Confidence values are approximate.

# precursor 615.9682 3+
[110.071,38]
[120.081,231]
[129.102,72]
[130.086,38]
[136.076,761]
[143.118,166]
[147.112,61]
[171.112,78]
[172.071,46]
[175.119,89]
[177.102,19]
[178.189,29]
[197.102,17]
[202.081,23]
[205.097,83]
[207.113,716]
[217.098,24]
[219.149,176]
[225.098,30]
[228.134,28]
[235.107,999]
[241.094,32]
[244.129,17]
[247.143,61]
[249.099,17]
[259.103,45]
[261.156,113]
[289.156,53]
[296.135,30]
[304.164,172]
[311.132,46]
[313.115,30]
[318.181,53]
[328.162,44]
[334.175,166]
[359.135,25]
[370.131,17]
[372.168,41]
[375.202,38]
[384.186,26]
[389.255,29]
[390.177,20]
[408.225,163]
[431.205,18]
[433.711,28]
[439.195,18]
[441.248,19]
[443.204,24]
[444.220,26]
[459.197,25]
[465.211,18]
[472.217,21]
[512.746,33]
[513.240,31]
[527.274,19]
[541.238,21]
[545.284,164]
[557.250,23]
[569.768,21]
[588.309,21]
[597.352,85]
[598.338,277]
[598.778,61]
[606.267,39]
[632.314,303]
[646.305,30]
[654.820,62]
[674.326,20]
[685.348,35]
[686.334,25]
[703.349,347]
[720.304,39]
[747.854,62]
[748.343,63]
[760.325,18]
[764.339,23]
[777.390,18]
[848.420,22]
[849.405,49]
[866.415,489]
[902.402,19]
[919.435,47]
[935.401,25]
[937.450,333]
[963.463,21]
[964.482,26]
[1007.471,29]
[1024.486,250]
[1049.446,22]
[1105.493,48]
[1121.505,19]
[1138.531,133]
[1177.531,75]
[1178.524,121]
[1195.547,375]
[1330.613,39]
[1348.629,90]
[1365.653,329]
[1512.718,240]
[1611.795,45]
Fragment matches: 147.112 = y1+ +K, 261.156 = y2+ +N, 408.225 = y3+ +F, 545.284 = y4+ +H, 632.314 = y5+ +S, 703.349 = y6+ +A, 866.415 = y7+ +Y, 433.711 = y7++, 937.450 = y8+ +A, 1024.486 = y9+ +S, 512.746 = y9++, 1138.531 = y10+ +N, 569.768 = y10++, 1195.547 = y11+ +G, 654.820 = y12++ +L, 1365.653 = y13+ +G, 1512.718 = y14+ +F, 1611.795 = y15+ +V, 235.107 = b2+ +YA, 334.175 = b3+ +V, 129.102 = y1-H2O+, 130.086 = y1-NH3+, 244.129 = y2-NH3+, 527.274 = y4-H2O+, 685.348 = y6-H2O+, 919.435 = y8-H2O+, 1121.505 = y10-NH3+, 1177.531 = y11-H2O+, 1178.524 = y11-NH3+, 646.305 = y12-NH3++, 1348.629 = y13-NH3+, 674.326 = y13-H2O++, 747.854 = y14-H2O++, 217.098 = b2-H2O+, 963.463 = b10-NH3+, 207.113 = a2+, 143.118 = int AV-CO, 171.112 = int AV, 172.071 = int GN, 177.102 = int FG-CO, 197.102 = int SH-CO, 202.081 = int NS, 205.097 = int FG, 219.149 = int VF-CO, 225.098 = int SH, 228.134 = int GLG, 241.094 = int GNS-H2O, 247.143 = int VF, 259.103 = int GNS, 296.135 = int ASH, 304.164 = int VFG, 318.181 = int AVF, 372.168 = int SHF, 375.202 = int AVFG, 443.204 = int ASHF, 459.197 = int YASH, 110.071 = imm(H), 120.081 = imm(F), 136.076 = imm(Y)
Top hit: YAVFGLGNSAYASHFNK - high
Mods: none
Molecular formula: C86H120N22O24
Monoisotopic mass: 1844.8846 Da
Explained intensity: 84%
Cleavages seen: 15 of 16
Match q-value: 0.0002
Precursor neutral mass: 1844.883 Da
Stretches of unproven order: Y1-A2

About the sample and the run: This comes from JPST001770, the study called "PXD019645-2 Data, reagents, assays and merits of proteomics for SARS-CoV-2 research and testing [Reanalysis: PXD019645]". Protein cleavage by trypsin. Acquisition was done on Orbitrap Fusion Lumos.